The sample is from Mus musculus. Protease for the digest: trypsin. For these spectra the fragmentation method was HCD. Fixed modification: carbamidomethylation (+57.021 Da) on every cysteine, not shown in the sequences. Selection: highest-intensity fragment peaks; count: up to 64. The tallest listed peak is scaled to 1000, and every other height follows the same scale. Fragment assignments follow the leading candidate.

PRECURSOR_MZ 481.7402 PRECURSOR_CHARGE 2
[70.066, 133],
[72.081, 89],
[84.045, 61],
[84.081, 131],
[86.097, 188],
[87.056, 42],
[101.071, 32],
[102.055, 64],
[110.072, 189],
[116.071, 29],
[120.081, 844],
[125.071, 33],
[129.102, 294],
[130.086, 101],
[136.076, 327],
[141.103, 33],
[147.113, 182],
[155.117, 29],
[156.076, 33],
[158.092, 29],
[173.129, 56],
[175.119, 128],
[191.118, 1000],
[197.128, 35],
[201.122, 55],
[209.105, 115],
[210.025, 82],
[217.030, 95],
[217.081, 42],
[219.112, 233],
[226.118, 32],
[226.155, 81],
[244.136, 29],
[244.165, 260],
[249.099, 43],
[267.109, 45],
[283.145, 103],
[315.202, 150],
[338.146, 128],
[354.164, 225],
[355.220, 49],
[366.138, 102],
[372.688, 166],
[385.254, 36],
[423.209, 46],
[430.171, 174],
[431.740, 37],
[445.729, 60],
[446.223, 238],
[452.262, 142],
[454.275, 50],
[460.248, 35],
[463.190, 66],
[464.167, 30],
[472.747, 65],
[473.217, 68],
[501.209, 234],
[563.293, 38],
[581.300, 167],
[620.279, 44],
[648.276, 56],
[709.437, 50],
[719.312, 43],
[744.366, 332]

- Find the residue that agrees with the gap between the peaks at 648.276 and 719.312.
  It works out to 71.036, which fits alanine (A) (residue mass 71.037).

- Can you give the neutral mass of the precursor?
  Subtract 1.00728 from the m/z and multiply the result by 2: 961.466 Da.

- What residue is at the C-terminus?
  It is lysine (K).

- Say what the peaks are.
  {"191.118": "a2", "120.081": "immonium F", "744.366": "y6", "136.076": "immonium Y", "129.102": "y1-18", "244.165": "y2", "446.223": "y7(2+)", "501.209": "int. YEHA", "219.112": "b2", "110.072": "immonium H", "147.113": "y1", "430.171": "int. YEH", "581.300": "y5", "372.688": "y6(2+)", "315.202": "y3", "452.262": "y4", "70.066": "immonium P", "84.081": "immonium K-17", "338.146": "int. EHA", "209.105": "int. HA", "130.086": "y1-17", "226.155": "y2-18", "102.055": "immonium E", "84.045": "immonium E-18", "648.276": "b5", "267.109": "int. EH", "620.279": "a5", "719.312": "b6", "249.099": "int. EH-18", "563.293": "y5-18"}

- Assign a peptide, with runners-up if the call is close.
  AFYEHAPK
ID confidence: 0.99
Not ruled out: none found

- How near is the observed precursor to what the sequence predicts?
  The theoretical m/z is 481.7402, which gives an error of +0.1 ppm.